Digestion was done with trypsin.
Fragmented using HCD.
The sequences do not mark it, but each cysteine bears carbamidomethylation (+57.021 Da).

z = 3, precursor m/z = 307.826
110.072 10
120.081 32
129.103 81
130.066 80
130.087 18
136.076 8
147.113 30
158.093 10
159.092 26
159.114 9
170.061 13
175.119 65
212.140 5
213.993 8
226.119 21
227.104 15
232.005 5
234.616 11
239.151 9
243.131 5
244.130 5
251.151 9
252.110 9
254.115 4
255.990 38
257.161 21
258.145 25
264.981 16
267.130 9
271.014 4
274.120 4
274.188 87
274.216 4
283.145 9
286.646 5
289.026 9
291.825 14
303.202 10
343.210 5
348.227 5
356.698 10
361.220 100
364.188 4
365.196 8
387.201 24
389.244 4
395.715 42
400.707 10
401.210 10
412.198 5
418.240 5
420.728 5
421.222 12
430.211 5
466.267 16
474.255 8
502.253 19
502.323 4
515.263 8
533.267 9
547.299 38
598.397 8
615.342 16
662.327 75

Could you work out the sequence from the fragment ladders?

Taking the precursor at m/z 307.826 with its charge of 3+, we get a neutral mass of 920.456 Da.

y ions: C-terminus first, starting mass water plus a proton (19.018):
y1 175.119: +156.101 = R
y2 274.188: +99.069 = V
y3 361.220: +87.032 = S
y4 547.299: +186.079 = W
y5 662.327: +115.028 = possibly D
From the final y ion to the full peptide (MH+): 259.14 = tentatively K + M, order unknown

From these steps alone: {259.14}{115.028}WSVR.

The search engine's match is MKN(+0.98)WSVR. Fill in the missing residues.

Gap 259.14 -> MK (259.135)
Gap 115.028 -> N(+0.98) (115.027)
Whole peptide: calculated 920.454 Da, measured 920.456.

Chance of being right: 99%
Annotation:
- 361.220: y3
- 274.188: y2
- 662.327: y5
- 175.119: y1
- 395.715: y6²⁺
- 547.299: y4
- 159.092: immonium W
- 387.201: y6-NH3²⁺
- 257.161: y2-NH3
- 158.093: y1-NH3
- 244.130: internal KN(+0.98)
- 343.210: y3-H2O
- 430.211: internal KN(+0.98)W
- 274.120: internal WS